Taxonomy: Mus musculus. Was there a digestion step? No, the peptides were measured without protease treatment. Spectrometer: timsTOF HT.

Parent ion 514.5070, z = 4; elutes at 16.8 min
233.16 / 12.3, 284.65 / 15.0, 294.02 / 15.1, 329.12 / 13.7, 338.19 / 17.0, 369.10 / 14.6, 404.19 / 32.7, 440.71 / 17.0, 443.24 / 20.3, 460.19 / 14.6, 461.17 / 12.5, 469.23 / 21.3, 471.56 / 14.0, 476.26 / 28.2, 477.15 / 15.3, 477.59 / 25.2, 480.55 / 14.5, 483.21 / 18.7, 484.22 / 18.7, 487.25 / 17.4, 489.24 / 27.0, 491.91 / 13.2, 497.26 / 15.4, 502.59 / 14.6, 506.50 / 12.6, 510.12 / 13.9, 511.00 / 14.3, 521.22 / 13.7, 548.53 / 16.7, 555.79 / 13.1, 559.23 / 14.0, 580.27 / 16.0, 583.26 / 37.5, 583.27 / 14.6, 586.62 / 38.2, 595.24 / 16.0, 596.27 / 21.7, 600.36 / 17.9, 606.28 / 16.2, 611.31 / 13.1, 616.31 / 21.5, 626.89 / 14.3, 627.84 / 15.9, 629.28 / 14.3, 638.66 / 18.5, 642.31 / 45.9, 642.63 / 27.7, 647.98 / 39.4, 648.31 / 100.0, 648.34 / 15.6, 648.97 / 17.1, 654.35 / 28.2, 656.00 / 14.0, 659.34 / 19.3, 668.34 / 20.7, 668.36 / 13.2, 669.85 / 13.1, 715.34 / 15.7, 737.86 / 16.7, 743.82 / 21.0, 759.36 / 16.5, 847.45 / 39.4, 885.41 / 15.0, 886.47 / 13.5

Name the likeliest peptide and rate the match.
IWLRYDSRSGTHNMYR
Est. probability: 0.99
Other possibilities: none

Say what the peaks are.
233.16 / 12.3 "unassigned", 284.65 / 15.0 "unassigned", 294.02 / 15.1 "unassigned", 329.12 / 13.7 "unassigned", 338.19 / 17.0 "y2", 369.10 / 14.6 "unassigned", 404.19 / 32.7 "unassigned", 440.71 / 17.0 "unassigned", 443.24 / 20.3 "unassigned", 460.19 / 14.6 "unassigned", 461.17 / 12.5 "unassigned", 469.23 / 21.3 "y3", 471.56 / 14.0 "unassigned", 476.26 / 28.2 "unassigned", 477.15 / 15.3 "unassigned", 477.59 / 25.2 "unassigned", 480.55 / 14.5 "unassigned", 483.21 / 18.7 "y8(2+)", 484.22 / 18.7 "unassigned", 487.25 / 17.4 "unassigned", 489.24 / 27.0 "unassigned", 491.91 / 13.2 "unassigned", 497.26 / 15.4 "unassigned", 502.59 / 14.6 "unassigned", 506.50 / 12.6 "unassigned", 510.12 / 13.9 "unassigned", 511.00 / 14.3 "unassigned", 521.22 / 13.7 "unassigned", 548.53 / 16.7 "unassigned", 555.79 / 13.1 "unassigned", 559.23 / 14.0 "unassigned", 580.27 / 16.0 "unassigned", 583.26 / 37.5 "y4", 583.27 / 14.6 "unassigned", 586.62 / 38.2 "unassigned", 595.24 / 16.0 "unassigned", 596.27 / 21.7 "y10-17(2+)", 600.36 / 17.9 "unassigned", 606.28 / 16.2 "unassigned", 611.31 / 13.1 "unassigned", 616.31 / 21.5 "unassigned", 626.89 / 14.3 "unassigned", 627.84 / 15.9 "unassigned", 629.28 / 14.3 "unassigned", 638.66 / 18.5 "unassigned", 642.31 / 45.9 "unassigned", 642.63 / 27.7 "unassigned", 647.98 / 39.4 "y15(3+)", 648.31 / 100.0 "unassigned", 648.34 / 15.6 "unassigned", 648.97 / 17.1 "unassigned", 654.35 / 28.2 "unassigned", 656.00 / 14.0 "unassigned", 659.34 / 19.3 "b11-18(2+)", 668.34 / 20.7 "b11(2+)", 668.36 / 13.2 "unassigned", 669.85 / 13.1 "unassigned", 715.34 / 15.7 "unassigned", 737.86 / 16.7 "unassigned", 743.82 / 21.0 "y12(2+)", 759.36 / 16.5 "unassigned", 847.45 / 39.4 "b6", 885.41 / 15.0 "unassigned", 886.47 / 13.5 "unassigned"

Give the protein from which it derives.
Large ribosomal subunit protein eL20 (Rpl18a, P62717), residues 80 to 95.

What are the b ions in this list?
b6 and b11.

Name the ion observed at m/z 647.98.
Identity of m/z 647.98: y15(3+) - the last 15 residues (WLRYDSRSGTHNMYR), charge 3+.